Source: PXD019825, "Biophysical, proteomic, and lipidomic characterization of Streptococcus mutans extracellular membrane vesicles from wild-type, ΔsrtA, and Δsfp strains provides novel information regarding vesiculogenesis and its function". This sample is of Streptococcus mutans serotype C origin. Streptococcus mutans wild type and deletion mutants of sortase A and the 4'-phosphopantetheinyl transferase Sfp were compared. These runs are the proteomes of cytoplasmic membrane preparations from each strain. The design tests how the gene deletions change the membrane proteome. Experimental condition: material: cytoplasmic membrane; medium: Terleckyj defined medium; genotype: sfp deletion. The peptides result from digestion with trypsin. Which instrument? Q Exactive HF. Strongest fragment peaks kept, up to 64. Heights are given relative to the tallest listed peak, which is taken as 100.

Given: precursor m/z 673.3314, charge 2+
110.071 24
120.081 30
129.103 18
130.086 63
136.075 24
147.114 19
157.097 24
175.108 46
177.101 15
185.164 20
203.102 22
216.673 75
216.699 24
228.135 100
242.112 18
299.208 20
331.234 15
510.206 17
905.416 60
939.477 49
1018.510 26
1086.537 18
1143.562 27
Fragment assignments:
120.081: imm. F
129.103: y1-H2O
130.086: y1-NH3
147.114: y1
175.108: a2
203.102: b2
242.112: b3-H2O
939.477: y8
1086.537: y9
1143.562: y10
Shortlist: {"TTGFSSQTFLEK": 0.90}
Chemical formula: C60H92N14O21; Monoisotopic mass: 1344.6561 Da; Matched intensity: 41%; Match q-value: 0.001; Order taken from the database: S5-E11